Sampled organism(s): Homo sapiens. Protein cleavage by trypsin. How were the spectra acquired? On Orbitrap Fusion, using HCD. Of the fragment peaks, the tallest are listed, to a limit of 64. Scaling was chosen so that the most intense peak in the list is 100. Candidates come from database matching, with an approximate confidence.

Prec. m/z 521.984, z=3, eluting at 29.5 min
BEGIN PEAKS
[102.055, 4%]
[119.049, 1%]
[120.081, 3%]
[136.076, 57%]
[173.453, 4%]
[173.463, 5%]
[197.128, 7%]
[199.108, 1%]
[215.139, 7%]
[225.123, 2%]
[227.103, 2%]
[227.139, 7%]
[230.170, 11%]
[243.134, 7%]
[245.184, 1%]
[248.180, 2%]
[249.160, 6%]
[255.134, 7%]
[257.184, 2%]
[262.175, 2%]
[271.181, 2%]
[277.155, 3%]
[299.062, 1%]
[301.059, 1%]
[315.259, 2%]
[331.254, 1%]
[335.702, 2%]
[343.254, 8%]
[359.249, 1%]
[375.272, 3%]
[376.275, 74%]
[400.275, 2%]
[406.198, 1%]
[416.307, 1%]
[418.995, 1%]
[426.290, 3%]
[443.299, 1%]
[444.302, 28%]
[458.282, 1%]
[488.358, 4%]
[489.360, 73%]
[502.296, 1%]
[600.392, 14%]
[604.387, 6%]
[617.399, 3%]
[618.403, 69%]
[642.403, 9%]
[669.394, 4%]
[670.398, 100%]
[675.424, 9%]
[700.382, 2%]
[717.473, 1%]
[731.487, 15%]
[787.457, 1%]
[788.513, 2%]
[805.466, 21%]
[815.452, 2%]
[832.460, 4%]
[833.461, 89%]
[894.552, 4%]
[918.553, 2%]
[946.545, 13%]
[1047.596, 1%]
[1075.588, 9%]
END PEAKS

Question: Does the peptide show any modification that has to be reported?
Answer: Modified: yes (a TMT 6/10/11-plex tag on the N-terminus and a TMT 6/10/11-plex tag on K9).

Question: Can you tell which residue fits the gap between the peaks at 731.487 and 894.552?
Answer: The gap equals 163.065 and corresponds to tyrosine (Y), which has a residue mass of 163.063.

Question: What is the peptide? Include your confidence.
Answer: [TMT6plex]-LTPEYLELK[TMT6plex]
Chance of being right: 99%

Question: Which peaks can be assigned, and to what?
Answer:
  376.28 y1
  489.36 y2
  245.18 y2++
  618.40 y3
  731.49 y4
  894.55 y5
  343.25 b1
  444.30 b2
  670.40 b4
  833.46 b5
  946.55 b6
  1075.59 b7
  359.25 y1-NH3
  600.39 y3-H2O
  426.29 b2-H2O
  815.45 b5-H2O
  315.26 a1
  416.31 a2
  642.40 a4
  805.47 a5
  918.55 a6
  1047.60 a7
  199.11 int(TP)
  215.14 int(LE-CO)
  225.12 int(LE-H2O)
  227.10 int(PE)
  243.13 int(LE)
  249.16 int(YL-CO)
  277.16 int(YL)
  406.20 int(EYL)
  102.06 imm. E
  136.08 imm. Y
  230.17 tag ion

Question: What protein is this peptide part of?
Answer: Erlin-1 (ERLIN1, O75477), residues 278 to 286.

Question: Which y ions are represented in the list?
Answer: y1, y2, y3, y4 and y5.